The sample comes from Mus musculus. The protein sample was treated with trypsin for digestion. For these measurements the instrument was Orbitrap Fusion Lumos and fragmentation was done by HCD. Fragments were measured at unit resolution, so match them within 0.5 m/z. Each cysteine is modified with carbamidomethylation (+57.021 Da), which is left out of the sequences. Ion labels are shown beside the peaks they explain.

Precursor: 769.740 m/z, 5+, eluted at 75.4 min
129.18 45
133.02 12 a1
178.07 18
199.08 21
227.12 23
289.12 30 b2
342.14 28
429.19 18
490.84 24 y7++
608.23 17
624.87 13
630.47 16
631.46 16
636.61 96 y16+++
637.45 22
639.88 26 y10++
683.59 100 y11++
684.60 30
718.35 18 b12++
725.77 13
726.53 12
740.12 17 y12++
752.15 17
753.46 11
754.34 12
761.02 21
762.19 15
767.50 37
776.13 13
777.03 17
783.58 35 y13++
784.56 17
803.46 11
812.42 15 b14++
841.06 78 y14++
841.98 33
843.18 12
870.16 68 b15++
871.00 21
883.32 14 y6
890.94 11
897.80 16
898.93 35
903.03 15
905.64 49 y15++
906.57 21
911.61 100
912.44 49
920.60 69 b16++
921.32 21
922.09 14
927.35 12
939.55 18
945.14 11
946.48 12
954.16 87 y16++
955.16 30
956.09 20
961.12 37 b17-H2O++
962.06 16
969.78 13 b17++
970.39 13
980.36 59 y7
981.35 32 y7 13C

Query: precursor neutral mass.
With 1.00728 as the proton mass, (m/z − 1.00728) × 5 = 3843.664 Da.

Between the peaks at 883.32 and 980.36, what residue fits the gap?
Gap 97.04: proline (P), residue mass 97.05.

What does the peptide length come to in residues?
Its length is 33 residues.

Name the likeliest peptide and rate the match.
* CQPGYRGDGFHCTSDTVPEDSISGLKPCEYQQR, probability 99%

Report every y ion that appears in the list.
y6, y7, y10, y11, y12, y13, y14, y15 and y16.

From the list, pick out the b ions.
b2, b12, b14, b15, b16 and b17.

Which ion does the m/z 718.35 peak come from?
The signal at m/z 718.35 is annotated b12++: the first 12 residues (CQPGYRGDGFHC), charge 2+.